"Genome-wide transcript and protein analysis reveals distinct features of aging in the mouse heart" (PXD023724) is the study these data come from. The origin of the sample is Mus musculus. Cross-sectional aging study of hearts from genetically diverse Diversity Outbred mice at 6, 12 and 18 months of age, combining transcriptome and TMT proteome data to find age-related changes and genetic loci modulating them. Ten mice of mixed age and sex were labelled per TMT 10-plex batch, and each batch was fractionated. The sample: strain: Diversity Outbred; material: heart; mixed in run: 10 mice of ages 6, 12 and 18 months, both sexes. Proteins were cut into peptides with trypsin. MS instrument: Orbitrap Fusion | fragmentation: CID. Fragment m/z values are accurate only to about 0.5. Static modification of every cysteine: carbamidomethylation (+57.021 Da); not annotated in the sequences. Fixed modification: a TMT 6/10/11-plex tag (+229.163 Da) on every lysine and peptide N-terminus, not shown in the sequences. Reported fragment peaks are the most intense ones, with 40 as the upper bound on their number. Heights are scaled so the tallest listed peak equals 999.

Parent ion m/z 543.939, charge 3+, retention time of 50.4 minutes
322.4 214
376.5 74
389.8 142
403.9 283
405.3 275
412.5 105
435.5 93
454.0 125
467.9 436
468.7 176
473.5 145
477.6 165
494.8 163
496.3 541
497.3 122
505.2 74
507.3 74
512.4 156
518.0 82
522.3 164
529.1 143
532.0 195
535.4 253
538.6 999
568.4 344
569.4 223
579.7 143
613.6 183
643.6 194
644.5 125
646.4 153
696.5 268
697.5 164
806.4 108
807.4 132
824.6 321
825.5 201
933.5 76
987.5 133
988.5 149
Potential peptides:
1. EHFYQQYMVR (prob. 99%)
Modified residues: only the fixed ones | Theoretical neutral mass: 1628.7972 Da | Backbone bonds with an ion: 6 of 9 | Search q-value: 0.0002 | From protein: Phenylalanine--tRNA ligase, mitochondrial (Fars2, Q99M01) | Residues: 95-104 | Precursor neutral mass: 1628.795 Da
Identified fragments: 322.4 b3 2+, 405.3 y3, 467.9 b5 2+, 496.3 b2, 497.3 b2 M+1, 532.0 b6 2+, 568.4 y4, 613.6 b7 2+, 643.6 b3, 696.5 y5, 824.6 y6, 825.5 y6 M+1, 987.5 y7